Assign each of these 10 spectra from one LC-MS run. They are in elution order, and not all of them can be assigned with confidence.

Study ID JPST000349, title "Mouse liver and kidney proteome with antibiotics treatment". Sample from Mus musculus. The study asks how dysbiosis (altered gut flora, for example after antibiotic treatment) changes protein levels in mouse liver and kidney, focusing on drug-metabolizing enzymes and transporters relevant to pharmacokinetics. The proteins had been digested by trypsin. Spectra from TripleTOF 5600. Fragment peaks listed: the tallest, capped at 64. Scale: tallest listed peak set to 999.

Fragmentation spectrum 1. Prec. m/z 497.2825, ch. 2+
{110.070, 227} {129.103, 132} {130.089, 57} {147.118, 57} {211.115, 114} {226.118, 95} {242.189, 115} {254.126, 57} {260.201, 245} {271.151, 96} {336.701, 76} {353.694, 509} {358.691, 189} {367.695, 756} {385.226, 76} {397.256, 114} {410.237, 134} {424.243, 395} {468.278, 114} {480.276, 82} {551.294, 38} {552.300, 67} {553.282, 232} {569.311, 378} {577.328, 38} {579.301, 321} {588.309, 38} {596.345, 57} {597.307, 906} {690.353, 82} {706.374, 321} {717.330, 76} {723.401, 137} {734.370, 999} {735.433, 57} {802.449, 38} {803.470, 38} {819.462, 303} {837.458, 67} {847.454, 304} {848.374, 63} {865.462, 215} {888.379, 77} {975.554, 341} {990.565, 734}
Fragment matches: b6 (734.370) | b5 (597.307) | b6++ (367.695) | y6-NH3++ (353.694) | a6 (706.374) | b5-H2O (579.301) | b7 (847.454) | y7-H2O (819.462) | y2 (260.201) | H immonium (110.070) | y6 (723.401) | y1-H2O (129.103) | y3 (397.256) | b2 (271.151) | internal-PQ (226.118) | b6-NH3 (717.330) | y7 (837.458) | b2-NH3 (254.126)
What it could be:
1. RNPQTHLK: moderate, 70%

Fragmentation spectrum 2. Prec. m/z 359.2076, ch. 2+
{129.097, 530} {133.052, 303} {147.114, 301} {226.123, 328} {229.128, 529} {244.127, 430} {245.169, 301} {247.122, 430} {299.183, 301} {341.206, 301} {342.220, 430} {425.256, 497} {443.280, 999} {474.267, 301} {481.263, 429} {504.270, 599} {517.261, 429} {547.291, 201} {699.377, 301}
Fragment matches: no ion series assigned
What it could be: not identified

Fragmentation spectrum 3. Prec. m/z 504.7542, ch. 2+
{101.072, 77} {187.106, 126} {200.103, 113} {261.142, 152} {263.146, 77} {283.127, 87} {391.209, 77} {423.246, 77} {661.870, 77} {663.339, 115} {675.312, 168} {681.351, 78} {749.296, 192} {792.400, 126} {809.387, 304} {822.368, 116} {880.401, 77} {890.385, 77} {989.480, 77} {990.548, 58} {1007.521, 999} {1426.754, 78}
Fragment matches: y7 (809.387) | y2 (187.106) | b2 (200.103) | a1 (101.072)
What it could be:
1. QAPEKHMAP: very low, 30%

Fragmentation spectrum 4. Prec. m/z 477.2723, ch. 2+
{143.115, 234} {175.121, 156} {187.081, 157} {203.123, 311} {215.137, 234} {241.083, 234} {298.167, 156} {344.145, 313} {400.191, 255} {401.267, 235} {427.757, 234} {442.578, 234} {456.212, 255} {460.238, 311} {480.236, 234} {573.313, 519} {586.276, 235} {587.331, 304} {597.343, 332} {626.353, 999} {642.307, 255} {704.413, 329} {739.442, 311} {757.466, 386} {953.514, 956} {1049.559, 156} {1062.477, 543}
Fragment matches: no ion series assigned
What it could be: not identified

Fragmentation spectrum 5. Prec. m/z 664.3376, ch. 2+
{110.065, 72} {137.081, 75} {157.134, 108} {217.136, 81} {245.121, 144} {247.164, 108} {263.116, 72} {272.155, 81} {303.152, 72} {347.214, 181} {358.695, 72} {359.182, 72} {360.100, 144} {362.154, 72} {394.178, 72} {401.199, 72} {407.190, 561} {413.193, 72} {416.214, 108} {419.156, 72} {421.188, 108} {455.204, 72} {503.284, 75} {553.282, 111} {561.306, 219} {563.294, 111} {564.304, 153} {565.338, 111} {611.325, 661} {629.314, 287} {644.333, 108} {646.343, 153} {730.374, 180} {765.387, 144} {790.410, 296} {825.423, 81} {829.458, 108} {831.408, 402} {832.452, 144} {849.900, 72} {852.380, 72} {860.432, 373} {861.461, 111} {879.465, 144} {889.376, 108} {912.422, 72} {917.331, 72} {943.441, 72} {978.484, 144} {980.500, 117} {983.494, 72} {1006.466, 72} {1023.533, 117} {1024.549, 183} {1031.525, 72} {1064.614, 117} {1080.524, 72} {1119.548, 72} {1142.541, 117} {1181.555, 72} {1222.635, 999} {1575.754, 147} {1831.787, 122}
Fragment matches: no ion series assigned
What it could be: no reliable match

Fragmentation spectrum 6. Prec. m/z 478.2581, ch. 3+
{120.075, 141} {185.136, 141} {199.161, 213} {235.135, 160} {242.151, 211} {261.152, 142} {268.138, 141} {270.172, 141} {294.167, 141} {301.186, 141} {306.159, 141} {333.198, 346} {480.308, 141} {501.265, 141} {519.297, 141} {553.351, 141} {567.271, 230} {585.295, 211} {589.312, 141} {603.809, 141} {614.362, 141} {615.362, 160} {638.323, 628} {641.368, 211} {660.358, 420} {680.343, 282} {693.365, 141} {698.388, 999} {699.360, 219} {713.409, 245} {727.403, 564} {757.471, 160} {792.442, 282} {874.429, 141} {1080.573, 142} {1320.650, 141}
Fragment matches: b6 (698.388) | y5 (638.323) | y11++ (660.358) | y2 (333.198) | b5 (641.368) | y10++ (603.809)
What it could be:
1. ILREEGPSAFWK: moderate, 80%

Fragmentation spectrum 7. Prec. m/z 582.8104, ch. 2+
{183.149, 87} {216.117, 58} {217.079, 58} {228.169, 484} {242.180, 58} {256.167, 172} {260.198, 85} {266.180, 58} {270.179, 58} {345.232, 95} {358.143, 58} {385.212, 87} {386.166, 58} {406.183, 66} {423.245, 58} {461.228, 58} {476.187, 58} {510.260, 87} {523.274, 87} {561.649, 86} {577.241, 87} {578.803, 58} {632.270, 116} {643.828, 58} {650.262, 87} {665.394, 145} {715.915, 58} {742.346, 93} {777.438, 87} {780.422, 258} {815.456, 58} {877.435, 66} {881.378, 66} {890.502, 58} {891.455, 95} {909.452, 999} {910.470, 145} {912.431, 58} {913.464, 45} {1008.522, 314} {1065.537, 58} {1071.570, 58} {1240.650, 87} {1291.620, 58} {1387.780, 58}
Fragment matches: y8 (909.452) | a3 (228.169) | y9 (1008.522) | b3 (256.167) | y8-H2O (891.455) | y10 (1065.537)
What it could be:
1. VGVASHKDSHK: low, 50%

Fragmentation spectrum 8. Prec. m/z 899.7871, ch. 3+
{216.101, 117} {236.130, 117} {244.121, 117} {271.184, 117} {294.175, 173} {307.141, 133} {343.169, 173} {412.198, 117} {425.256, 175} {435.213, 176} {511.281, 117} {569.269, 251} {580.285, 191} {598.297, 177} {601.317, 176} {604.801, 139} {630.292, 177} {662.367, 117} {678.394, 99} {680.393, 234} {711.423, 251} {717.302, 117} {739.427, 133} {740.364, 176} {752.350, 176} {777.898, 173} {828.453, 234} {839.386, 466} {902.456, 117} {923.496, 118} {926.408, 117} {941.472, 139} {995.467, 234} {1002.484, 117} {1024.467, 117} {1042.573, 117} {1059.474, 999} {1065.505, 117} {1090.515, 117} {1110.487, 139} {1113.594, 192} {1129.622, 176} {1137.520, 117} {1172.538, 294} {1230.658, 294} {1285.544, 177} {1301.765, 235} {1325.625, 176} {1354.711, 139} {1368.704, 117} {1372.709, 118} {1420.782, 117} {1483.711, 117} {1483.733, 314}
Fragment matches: no ion series assigned
What it could be: no reliable match

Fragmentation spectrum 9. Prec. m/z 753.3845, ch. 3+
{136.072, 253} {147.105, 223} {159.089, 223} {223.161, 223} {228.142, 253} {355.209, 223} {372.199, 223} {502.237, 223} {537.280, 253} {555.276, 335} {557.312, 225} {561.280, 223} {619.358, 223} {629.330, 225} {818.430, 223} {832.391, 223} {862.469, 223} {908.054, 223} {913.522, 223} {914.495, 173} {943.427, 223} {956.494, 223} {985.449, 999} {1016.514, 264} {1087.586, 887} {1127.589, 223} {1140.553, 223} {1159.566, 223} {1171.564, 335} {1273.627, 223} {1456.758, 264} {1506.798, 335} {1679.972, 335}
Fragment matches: no ion series assigned
What it could be: no reliable match

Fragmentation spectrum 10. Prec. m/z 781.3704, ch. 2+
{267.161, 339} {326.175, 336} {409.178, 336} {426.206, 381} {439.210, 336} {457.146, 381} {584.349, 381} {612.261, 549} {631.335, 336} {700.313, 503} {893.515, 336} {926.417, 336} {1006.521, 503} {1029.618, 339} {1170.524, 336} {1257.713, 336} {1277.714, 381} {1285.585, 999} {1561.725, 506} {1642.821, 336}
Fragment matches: no ion series assigned
What it could be: unknown